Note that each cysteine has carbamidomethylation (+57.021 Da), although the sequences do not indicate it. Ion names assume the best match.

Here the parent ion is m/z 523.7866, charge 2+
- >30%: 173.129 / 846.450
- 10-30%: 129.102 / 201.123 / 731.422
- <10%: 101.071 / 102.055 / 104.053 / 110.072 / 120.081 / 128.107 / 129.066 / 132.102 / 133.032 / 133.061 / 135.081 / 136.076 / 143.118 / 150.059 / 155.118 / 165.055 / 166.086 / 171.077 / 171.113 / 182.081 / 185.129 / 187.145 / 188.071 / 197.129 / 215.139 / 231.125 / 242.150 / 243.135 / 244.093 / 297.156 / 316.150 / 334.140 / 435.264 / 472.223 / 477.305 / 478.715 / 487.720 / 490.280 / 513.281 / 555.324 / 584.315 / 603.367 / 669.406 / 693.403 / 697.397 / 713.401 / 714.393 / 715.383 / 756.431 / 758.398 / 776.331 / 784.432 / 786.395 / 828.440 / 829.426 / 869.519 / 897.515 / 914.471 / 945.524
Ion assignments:
- y1 +M, 150.059
- y4 +RAI, 490.280
- y5 +I, 603.367
- y6 +Q, 731.422
- y7 +D, 846.450
- y8 +V, 945.524
- b2 +TV, 201.123
- b3 +D, 316.150
- b6 +QIR, 713.401
- b7 +A, 784.432
- b8 +I, 897.515
- y6-NH3, 714.393
- y7-H2O, 828.440
- y7-NH3, 829.426
- a2, 173.129
- a7, 756.431
- a8, 869.519
- internal-AI, 185.129
- internal-QI, 242.150
- internal-DQ, 244.093
- internal-DQIR, 513.281
- immonium Q, 101.071
- immonium M, 104.053
Candidates: {"TVDQIRAIM": 0.99}
Mods: none
Chemical formula: C44H79N13O14S
Matched intensity: 69%
Cleavages seen: 8 of 8
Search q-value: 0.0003
Taxon: Homo sapiens
Precursor neutral mass: 1045.559 Da
Residues the ladder does not order: none

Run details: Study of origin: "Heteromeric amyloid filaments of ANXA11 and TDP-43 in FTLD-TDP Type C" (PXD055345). Species: Homo sapiens. The proteins had been digested by chymotrypsin. Peptides were fragmented with HCD and the spectra were recorded on Q Exactive Plus.